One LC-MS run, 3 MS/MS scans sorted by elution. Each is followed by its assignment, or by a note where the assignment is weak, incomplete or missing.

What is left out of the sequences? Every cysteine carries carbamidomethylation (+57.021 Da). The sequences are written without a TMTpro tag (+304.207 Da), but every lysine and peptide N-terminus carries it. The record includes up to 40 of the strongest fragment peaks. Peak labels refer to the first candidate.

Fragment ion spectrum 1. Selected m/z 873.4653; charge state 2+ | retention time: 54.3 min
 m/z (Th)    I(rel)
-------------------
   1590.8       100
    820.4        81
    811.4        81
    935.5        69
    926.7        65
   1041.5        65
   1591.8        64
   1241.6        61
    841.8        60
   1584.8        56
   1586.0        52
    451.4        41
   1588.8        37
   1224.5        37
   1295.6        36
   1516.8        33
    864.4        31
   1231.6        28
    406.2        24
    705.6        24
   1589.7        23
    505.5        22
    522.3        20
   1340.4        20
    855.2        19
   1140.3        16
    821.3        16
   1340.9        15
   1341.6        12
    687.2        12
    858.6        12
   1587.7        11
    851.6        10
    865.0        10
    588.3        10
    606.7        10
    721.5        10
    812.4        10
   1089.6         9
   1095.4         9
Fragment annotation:
451.4,y_1 +K
522.3,y_2 +A
811.4,y_4 +CE
1041.5,y_6 +N(+0.98)D
1241.6,y_8 +TV
1340.9,y_9 +V
406.2,b_1 +T
705.6,b_4 +VTV
820.4,b_5 +N(+0.98)
935.5,b_6 +D
1095.4,b_7 +C
1224.5,b_8 +E
1295.6,b_9 +A
588.3,b_3-H2O
864.4,p-H2O++
812.4,y_4 isotope
821.3,b_5 isotope
Matches:
1. TVTVN(+0.98)DCEAK, probability 99%

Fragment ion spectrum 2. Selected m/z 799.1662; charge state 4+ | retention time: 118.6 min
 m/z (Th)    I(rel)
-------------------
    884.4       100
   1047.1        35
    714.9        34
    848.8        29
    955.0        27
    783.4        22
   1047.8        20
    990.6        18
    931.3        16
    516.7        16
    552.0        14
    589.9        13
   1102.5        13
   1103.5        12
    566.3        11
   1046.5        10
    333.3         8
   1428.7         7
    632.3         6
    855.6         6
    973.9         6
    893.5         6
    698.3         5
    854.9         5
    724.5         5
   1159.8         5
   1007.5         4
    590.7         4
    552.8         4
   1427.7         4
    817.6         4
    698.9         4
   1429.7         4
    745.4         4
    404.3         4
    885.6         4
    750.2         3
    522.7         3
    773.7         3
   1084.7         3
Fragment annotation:
333.3,y_3 +GTR
404.3,y_4 +A
632.3,y_6 +DL
745.4,y_7 +L
1102.5,y_10 +PEM
552.0,y_10++
1427.7,y_13 +PDL
750.2,y_14++ +A
783.4,b_8++
848.8,b_9++ +M
884.4,b_10++ +A
1046.5,b_13++ +PDL
1159.8,b_15++ +PE
Matches:
1. EYYKN(+0.98)GTVMAPDLPEMLDLAGTR, probability 75%
2. something unlisted, probability 25%

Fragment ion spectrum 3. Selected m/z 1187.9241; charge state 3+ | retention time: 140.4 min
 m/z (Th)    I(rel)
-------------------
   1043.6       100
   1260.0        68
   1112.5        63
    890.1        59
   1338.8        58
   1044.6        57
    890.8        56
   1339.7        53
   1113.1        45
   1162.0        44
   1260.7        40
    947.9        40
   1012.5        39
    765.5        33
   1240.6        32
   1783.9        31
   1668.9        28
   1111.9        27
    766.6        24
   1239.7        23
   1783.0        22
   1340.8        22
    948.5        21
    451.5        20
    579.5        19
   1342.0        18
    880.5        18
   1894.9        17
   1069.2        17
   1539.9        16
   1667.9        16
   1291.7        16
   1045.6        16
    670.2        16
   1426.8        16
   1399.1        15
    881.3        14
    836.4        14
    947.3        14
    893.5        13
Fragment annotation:
451.5,y_1 +K
579.5,y_2 +Q
765.5,y_3 +W
836.4,y_4 +A
893.5,y_5 +G
890.8,y_12++
1894.9,y_13 +D
947.9,y_13++
1012.5,y_14++ +E
1069.2,y_15++ +I
1112.5,y_16++ +S
1162.0,y_17++ +V
1260.0,y_19++ +PV
880.5,b_5
1043.6,b_6 +Y
1239.7,b_8 +PV
1338.8,b_9 +V
670.2,b_9++
1667.9,b_12 +SIE
1783.0,b_13 +D
1291.7,y_8-H2O
1399.1,b_22++ or y_21++
1044.6,b_6 isotope
1339.7,b_9 isotope
Matches:
1. SFVQNYPVVSIEDPFDQ(-17.03)DDWGAWQK, probability 65%
2. something unlisted, probability 35%

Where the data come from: The sample under study is from Mus musculus. Conditions of this sample: material: retina; mixed conditions: nine mouse strains at 4, 12 and 18 months, both sexes, plus pooled carrier channel. Proteolytic enzyme: trypsin. The fragmentation method was CID, and the measurements were made on Orbitrap Eclipse. The fragment scans are low resolution (about ±0.5 m/z).